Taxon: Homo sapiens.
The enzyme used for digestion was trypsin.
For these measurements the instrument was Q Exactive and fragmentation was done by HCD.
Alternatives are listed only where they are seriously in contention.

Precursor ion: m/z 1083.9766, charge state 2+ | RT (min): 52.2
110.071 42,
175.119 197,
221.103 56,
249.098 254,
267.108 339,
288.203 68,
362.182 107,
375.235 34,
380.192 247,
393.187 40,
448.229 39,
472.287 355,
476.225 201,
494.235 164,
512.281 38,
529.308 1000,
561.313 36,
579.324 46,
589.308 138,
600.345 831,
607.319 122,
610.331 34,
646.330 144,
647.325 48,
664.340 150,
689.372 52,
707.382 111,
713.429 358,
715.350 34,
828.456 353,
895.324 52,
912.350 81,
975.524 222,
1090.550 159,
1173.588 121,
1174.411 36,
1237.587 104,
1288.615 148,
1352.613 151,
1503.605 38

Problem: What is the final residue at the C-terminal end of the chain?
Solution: Arginine [R].

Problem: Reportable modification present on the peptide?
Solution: Yes, list trioxidation on C7 and oxidation on M9.

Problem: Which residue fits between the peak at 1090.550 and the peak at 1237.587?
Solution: The match is methionine (M) with oxidation: gap 147.037, residue mass 147.035.

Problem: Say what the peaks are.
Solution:
y5: 529.308
y6: 600.345
y7: 713.429
y4: 472.287
y8: 828.456
b2: 267.108
b2-H2O: 249.098
b3: 380.192
y9: 975.524
b4-H2O: 476.225
y1: 175.119
b4: 494.235
y10: 1090.550
y12: 1352.613
b6: 664.340
y12-CH4SO: 1288.615
b6-H2O: 646.330
b5-H2O: 589.308
b5: 607.319
y11-CH4SO: 1173.588
b3-H2O: 362.182
y11: 1237.587
b8-H2O: 912.350
y2: 288.203
a5: 579.324
imm(H): 110.071
y5-NH3: 512.281
y13: 1503.605
b10-H2O: 1174.411
y3: 375.235

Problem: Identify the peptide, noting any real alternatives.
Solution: EHINLGC[Trioxidation]DM[Oxidation]DFDIAGPSIR
Confidence in the match: high, 90%

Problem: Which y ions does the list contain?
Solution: y1, y2, y3, y4, y5, y6, y7, y8, y9, y10, y11, y12 and y13.

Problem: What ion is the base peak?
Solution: The ion at m/z 529.308 is y5, corresponding to the last 5 residues (GPSIR), charge 1+.

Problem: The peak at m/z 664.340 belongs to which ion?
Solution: m/z 664.340 represents b6, namely the first 6 residues (EHINLG), charge 1+.